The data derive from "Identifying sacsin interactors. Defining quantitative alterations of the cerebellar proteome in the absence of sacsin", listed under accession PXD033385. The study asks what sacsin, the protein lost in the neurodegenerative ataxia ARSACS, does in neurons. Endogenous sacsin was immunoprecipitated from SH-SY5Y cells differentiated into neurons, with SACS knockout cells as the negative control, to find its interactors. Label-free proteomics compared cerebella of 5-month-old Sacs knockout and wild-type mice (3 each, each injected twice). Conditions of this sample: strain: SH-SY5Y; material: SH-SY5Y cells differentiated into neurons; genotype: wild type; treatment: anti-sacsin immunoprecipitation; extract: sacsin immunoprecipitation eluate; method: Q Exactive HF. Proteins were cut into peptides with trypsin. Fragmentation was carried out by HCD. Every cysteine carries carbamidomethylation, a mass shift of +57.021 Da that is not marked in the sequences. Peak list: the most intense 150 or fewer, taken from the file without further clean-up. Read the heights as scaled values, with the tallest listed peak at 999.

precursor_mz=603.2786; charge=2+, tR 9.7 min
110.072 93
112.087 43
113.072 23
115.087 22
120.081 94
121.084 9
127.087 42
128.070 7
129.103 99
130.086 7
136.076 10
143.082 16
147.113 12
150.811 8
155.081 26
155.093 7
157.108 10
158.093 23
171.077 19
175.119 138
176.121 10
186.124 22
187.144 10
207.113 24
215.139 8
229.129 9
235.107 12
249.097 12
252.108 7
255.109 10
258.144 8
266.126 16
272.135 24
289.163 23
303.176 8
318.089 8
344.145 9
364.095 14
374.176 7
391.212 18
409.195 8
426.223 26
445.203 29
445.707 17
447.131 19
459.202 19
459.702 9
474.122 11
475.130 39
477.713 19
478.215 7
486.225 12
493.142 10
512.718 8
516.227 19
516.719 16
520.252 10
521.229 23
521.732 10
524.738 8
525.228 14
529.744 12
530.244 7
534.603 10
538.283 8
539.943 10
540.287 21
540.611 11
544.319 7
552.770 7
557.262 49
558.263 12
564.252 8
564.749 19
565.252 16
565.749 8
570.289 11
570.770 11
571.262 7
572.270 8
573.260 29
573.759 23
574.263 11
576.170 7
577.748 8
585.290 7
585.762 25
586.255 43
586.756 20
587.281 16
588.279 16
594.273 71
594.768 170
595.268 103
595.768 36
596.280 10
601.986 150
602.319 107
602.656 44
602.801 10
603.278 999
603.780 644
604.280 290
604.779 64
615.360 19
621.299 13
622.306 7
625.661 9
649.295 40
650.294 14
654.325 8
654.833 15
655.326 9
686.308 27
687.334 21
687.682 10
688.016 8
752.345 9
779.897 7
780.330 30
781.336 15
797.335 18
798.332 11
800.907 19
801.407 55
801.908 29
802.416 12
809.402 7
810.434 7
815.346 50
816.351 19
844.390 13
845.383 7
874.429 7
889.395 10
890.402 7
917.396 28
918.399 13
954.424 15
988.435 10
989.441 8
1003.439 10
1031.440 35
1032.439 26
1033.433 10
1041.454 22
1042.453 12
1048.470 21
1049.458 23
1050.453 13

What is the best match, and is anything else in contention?
FSREEMHNR
Probability: 99%
Close rivals: none found

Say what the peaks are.
- Imm-H, 110.072
- Imm-R-17, 112.087
- Imm-F, 120.081
- Imm-F M+1, 121.084
- y1-18, 157.108
- y1-17, 158.093
- y1, 175.119
- y1 M+1, 176.121
- a2, 207.113
- b2, 235.107
- HN internal, 252.108
- y2-17, 272.135
- y2, 289.163
- b3-17, 374.176
- b3, 391.212
- y3-17, 409.195
- y3, 426.223
- b7^2+, 459.202
- b7^2+ M+1, 459.702
- y7-17^2+, 477.713
- y7-17^2+ M+1, 478.215
- y7^2+, 486.225
- b8^2+, 516.227
- b4, 520.252
- y8-17^2+, 521.229
- y8-17^2+ M+1, 521.732
- y8^2+, 529.744
- y8^2+ M+1, 530.244
- y4, 557.262
- y4 M+1, 558.263
- p-18^2+, 594.273
- p-17^2+, 594.768
- p-17^2+ M+1, 595.268
- p-17^2+ M+2, 595.768
- p^2+, 603.278
- p^2+ M+1, 603.780
- p^2+ M+2, 604.280
- p^2+ M+3, 604.779
- a5, 621.299
- a5 M+1, 622.306
- b5, 649.295
- b5 M+1, 650.294
- y5, 686.308
- a6, 752.345
- b6, 780.330
- b6 M+1, 781.336
- y6-18, 797.335
- y6-18 M+1, 798.332
- y6, 815.346
- y6 M+1, 816.351
- a7, 889.395
- a7 M+1, 890.402
- b7, 917.396
- b7 M+1, 918.399
- y7-17, 954.424
- a8, 1003.439
- b8, 1031.440
- b8 M+1, 1032.439
- b8 M+2, 1033.433
- y8-17, 1041.454
- y8-17 M+1, 1042.453

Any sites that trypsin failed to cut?
The sequence shows 1: after R3.